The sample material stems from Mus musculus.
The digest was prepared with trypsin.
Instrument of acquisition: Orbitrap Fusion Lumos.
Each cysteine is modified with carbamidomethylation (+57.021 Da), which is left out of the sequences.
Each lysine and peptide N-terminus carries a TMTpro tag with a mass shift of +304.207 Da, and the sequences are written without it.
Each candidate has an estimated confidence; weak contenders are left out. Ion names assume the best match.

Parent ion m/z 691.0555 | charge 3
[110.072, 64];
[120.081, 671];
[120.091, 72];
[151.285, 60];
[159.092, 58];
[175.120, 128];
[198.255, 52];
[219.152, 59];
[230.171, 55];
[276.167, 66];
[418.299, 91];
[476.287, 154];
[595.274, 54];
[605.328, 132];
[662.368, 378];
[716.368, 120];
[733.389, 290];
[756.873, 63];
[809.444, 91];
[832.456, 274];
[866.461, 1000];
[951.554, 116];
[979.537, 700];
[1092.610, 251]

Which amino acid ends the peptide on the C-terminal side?
R = arginine.

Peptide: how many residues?
15 amino acid residues.

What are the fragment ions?
175.120 (y1); 276.167 (y2); 476.287 (y4); 605.328 (y5); 733.389 (y6); 832.456 (y7); 418.299 (b1); 662.368 (b3); 809.444 (b4); 866.461 (b5); 979.537 (b6); 1092.610 (b7); 716.368 (y6-17); 951.554 (a6); 120.081 (imm. F)

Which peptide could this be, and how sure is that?
IEDFGLLFVQESITR
Match confidence: 0.99
Could also be: none close

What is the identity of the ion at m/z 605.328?
It is y5 at m/z 605.328: the last 5 residues (ESITR), charge 1+.